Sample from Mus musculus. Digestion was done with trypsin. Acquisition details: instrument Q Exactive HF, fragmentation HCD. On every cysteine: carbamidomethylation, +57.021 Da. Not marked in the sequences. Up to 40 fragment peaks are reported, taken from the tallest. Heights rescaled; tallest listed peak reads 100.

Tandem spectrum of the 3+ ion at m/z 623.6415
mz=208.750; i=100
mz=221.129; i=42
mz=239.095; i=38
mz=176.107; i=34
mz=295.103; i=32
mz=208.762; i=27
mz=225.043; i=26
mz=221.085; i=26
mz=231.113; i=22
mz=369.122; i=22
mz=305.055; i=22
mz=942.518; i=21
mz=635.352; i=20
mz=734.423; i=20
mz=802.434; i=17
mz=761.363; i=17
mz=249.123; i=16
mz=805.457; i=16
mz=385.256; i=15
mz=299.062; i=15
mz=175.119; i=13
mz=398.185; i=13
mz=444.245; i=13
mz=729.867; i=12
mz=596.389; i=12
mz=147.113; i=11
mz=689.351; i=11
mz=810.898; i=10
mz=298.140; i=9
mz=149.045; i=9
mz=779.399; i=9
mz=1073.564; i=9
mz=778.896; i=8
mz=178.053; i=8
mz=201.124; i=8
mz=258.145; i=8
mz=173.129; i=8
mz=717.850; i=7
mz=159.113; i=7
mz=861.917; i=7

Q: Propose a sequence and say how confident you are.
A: FTVSVDM[Oxidation]MHAVSYPLR, 0.90 / FTVSVDMM[Oxidation]HAVSYPLR, 0.10
The peaks do not settle the modification site.

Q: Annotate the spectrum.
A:
y1: 175.119
a2: 221.129
b2-H2O: 231.113
b2: 249.123
int. AVS: 258.145
y3: 385.256
y5: 635.352
y12 2+: 717.850
y6: 734.423
y13 2+: 761.363
y14-CH4SO 2+: 778.896
y14-CH4SO 2+ isotope: 779.399
y7: 805.457
y14 2+: 810.898
y8: 942.518
y9: 1073.564

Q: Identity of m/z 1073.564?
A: m/z 1073.564 corresponds to y9, i.e. the last 9 residues (MHAVSYPLR), charge 1+.

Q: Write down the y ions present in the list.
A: y1, y3, y5, y6, y7, y8, y9, y12, y13 and y14.